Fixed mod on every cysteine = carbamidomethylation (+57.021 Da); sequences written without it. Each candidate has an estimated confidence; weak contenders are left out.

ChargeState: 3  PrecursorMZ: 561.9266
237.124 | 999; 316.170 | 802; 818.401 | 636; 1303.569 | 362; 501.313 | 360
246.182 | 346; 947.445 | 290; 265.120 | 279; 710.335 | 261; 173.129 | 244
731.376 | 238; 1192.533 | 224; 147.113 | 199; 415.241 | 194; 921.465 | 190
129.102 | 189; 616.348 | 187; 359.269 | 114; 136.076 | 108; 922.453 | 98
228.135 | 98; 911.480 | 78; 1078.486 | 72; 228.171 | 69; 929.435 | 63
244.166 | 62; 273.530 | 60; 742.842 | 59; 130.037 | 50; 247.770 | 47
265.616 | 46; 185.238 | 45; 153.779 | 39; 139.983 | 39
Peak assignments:
- y1 +K, 147.113
- y2 +P, 244.166
- y4 +TR, 501.313
- y5 +D, 616.348
- y6 +N(+0.98), 731.376
- y7 +S, 818.401
- y8 +E, 947.445
- y9 +M, 1078.486
- y10 +N, 1192.533
- y12^2+ +VQ, 710.335
- b2 +TY, 265.120
- y1-H2O, 129.102
- y8-H2O, 929.435
- y11-NH3, 1303.569
- a2, 237.124
- int VQ, 228.135
- immonium Y, 136.076
Best match: TYVQNMESN(+0.98)DTRPK
Assignment confidence: near certain, 99%
Calculated mass: 1682.7570 Da | Share of listed intensity explained: 65% | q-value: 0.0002 | Source protein: RNA-binding protein 28 (LOC113500134, A0A7E5W7H9) | Measured neutral mass: 1682.758 Da

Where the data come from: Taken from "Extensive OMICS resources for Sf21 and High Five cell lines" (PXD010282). The study's record names Spodoptera frugiperda and Trichoplusia ni. Sample conditions: strain: High Five; material: cells; extract: tryptic peptides, high pH reversed-phase prefractionated; method: MaxQuant Andromeda peak list, HCD FTMS. The proteins had been digested by trypsin. Peaks come from MaxQuant's processed lists, in which most multiply charged fragments are given as 1+.